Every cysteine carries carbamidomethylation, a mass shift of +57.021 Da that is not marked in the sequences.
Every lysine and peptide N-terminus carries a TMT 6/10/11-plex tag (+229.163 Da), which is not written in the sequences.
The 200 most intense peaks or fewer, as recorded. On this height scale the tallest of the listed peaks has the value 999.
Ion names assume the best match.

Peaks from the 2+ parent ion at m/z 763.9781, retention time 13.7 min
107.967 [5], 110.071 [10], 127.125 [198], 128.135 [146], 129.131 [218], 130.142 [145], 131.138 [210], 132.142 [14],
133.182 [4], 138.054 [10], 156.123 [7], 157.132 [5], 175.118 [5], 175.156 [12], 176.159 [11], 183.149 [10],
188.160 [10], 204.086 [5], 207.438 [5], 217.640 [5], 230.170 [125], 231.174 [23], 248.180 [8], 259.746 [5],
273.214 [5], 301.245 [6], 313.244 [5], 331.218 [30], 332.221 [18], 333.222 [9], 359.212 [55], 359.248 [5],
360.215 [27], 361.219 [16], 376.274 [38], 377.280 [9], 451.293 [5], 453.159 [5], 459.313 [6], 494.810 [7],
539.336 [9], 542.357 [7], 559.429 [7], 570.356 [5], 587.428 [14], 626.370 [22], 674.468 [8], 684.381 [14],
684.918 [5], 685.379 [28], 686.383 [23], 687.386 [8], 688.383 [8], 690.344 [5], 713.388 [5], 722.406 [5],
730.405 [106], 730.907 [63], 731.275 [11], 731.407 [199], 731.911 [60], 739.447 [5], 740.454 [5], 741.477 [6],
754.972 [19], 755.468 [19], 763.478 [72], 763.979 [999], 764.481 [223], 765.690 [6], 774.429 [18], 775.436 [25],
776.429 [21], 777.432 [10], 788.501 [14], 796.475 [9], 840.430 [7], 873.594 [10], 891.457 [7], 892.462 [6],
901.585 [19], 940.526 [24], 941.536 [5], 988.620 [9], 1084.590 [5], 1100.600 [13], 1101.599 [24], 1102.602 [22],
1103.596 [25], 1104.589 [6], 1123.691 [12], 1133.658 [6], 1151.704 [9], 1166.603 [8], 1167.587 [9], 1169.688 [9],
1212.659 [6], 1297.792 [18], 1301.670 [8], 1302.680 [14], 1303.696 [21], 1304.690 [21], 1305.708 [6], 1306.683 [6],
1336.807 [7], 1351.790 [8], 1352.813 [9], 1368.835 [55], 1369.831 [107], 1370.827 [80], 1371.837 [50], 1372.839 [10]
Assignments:
376.274  y1 +K
539.336  y2 +Y
626.370  y3 +S
739.447  y4 +I
940.526  y6 +SN
587.428  b1 +K
674.468  b2 +S
788.501  b3 +N
901.585  b4 +I
451.293  b4 2+
988.620  b5 +S
494.810  b5 2+
359.248  y1-NH3
1133.658  b6-H2O
559.429  a1
873.594  a4
754.972  precursor-H2O 2+
763.979  precursor 2+
230.170  tag ion
127.125  reporter
128.135  reporter
129.131  reporter
130.142  reporter
131.138  reporter
132.142  reporter 13C
231.174  tag ion 13C
377.280  y1 13C
755.468  precursor-H2O 2+ 13C
764.481  precursor 2+ 13C
941.536  y6 13C
Candidates, best first:
1. KSNISYK	high
Mods: only the fixed ones | Molecular formula: C61[13C]12H122N13[15N]3O18 | Matched intensity: 61% | Cleavages seen: 6 of 6 | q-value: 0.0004 | Species: Gallus gallus | Neutral mass: 1525.942 Da

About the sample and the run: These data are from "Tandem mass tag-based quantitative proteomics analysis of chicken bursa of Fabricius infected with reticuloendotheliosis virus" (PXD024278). Organism: Gallus gallus. Sample conditions: strain: specific-pathogen-free chicken; material: bursa of Fabricius; fraction: 5. The proteins were cleaved with trypsin. Instrument = Q Exactive Plus; fragmentation = HCD.